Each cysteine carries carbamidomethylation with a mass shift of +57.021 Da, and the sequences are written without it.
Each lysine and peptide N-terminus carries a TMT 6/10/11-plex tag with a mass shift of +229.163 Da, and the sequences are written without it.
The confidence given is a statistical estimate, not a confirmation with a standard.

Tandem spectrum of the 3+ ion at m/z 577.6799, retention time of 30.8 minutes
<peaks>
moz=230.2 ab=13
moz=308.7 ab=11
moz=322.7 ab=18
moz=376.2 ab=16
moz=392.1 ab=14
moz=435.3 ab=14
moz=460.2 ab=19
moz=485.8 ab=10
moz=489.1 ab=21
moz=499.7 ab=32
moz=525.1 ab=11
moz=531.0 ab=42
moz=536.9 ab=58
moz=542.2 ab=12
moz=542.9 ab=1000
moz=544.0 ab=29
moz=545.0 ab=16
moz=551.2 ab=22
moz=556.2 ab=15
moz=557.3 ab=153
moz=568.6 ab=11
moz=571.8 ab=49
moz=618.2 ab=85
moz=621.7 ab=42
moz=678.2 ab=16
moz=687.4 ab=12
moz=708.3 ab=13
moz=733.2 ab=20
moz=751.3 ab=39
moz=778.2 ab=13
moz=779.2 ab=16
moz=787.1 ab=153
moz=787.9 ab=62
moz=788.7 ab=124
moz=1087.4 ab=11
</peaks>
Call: GKPQEDELK, very strong, 99%
Modified residues: only the fixed ones | Theoretical neutral mass: 1730.0183 Da | Precursor mass error: -0.2 ppm | Bond coverage: 3 of 8 | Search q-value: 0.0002 | Neutral mass: 1730.018 Da | Residues the ladder does not order: G1-E5, L8-K9
Peaks accounted for: y2+ = 489.1; b5++ = 499.7; b6++ = 557.3; prec-H2O+++ = 571.8; y3+ = 618.2; b7++ = 621.7

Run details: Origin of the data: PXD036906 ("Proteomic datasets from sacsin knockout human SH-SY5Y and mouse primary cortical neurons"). The sample was obtained from Mus musculus. Protease used: trypsin. Method used for fragmentation: CID. Fragment tolerance: 0.5 m/z.